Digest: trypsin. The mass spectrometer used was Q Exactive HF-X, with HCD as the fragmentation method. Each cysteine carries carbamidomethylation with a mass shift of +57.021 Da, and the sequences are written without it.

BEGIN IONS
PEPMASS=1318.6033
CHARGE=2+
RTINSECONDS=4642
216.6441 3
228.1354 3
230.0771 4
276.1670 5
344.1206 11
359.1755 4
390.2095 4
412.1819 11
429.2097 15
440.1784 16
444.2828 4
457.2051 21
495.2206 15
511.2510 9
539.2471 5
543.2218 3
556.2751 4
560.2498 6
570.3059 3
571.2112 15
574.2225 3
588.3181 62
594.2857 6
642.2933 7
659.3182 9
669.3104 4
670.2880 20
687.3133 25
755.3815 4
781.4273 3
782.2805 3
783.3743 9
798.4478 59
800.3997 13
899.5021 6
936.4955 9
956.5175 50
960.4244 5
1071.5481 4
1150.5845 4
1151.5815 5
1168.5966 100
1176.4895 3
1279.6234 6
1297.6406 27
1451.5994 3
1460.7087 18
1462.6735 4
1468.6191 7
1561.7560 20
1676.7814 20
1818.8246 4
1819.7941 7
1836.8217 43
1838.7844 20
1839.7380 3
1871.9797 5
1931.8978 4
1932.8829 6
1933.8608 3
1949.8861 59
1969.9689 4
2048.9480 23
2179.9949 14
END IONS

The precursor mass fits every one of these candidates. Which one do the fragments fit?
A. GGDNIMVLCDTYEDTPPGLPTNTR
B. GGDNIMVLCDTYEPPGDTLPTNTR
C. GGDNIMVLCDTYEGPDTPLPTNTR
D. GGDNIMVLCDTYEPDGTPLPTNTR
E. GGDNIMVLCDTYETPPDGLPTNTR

Answer: D, GGDNIMVLCDTYEPDGTPLPTNTR. b and y ions matched in the spectrum: 20 for A, 21 for B, 23 for C, 25 for D and 20 for E.

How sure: 99%
Ion assignments: 1168.5966 (y11) | 588.3181 (y5) | 798.4478 (y7) | 1949.8861 (y17) | 956.5175 (y9) | 1836.8217 (y16) | 1297.6406 (y12) | 687.3133 (b7) | 2048.9480 (y18) | 457.2051 (b5) | 1676.7814 (y15) | 670.2880 (b7-NH3) | 1561.7560 (y14) | 1838.7844 (b17) | 1460.7087 (y13) | 440.1784 (b5-NH3) | 429.2097 (a5) | 571.2112 (b6-NH3) | 2179.9949 (y19) | 800.3997 (b8) | 344.1206 (b4) | 783.3743 (b8-NH3) | 659.3182 (a7) | 1468.6191 (b13) | 1819.7941 (y16-NH3) | 899.5021 (y8) | 1279.6234 (y12-H2O) | 1932.8829 (y17-NH3) | 1151.5815 (y11-NH3) | 276.1670 (y2) | 960.4244 (b9) | 390.2095 (y3) | 230.0771 (b3) | 1071.5481 (y10) | 1818.8246 (y16-H2O) | 1931.8978 (y17-H2O) | 359.1755 (internal-NIM) | 1150.5845 (y11-H2O) | 669.3104 (b7-H2O) | 1176.4895 (b11) | 781.4273 (y7-NH3) | 570.3059 (y5-H2O) | 1451.5994 (b13-NH3) | 228.1354 (internal-NI)